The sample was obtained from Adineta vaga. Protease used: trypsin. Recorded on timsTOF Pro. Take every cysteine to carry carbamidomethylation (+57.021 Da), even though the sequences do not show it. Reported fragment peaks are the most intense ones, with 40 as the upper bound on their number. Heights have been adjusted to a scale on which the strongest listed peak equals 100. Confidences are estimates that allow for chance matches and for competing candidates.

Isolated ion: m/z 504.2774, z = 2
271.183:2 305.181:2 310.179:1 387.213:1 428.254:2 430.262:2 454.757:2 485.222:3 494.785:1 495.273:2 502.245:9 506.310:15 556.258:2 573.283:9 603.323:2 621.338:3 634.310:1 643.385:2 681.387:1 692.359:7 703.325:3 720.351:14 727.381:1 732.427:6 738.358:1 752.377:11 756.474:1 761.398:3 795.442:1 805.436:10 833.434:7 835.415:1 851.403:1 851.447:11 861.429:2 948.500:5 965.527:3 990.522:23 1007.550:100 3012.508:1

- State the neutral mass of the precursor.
  That works out to 1006.540 Da: (m/z − 1.00728) × 2.

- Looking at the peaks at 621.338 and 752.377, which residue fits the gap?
  Gap 131.039: methionine (M), residue mass 131.040.

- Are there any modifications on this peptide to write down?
  No, nothing to report.

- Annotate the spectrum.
  y4 = 506.310 | y5 = 621.338 | y6 = 752.377 | y7 = 851.447 | b4 = 502.245 | b5 = 573.283 | b6 = 720.351 | b7 = 833.434 | y5-18 = 603.323 | b4-17 = 485.222 | b5-17 = 556.258 | b6-17 = 703.325 | a6 = 692.359 | a7 = 805.436 | parent-18^2+ = 495.273 | parent = 1007.550

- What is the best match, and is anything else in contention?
  * RVMDAFLR (high)

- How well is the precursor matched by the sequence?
  The calculated value is m/z 504.2764, and the resulting error is +2.0 ppm.

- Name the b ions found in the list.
  b4, b5, b6 and b7.

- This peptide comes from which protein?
  B3/B4 tRNA-binding domain-containing protein (XAT740_LOCUS2404, A0A813RU62, Adineta ricciae), residues 466 to 473; it is shared, with other genes numbering 3.

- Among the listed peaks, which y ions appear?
  y4, y5, y6 and y7.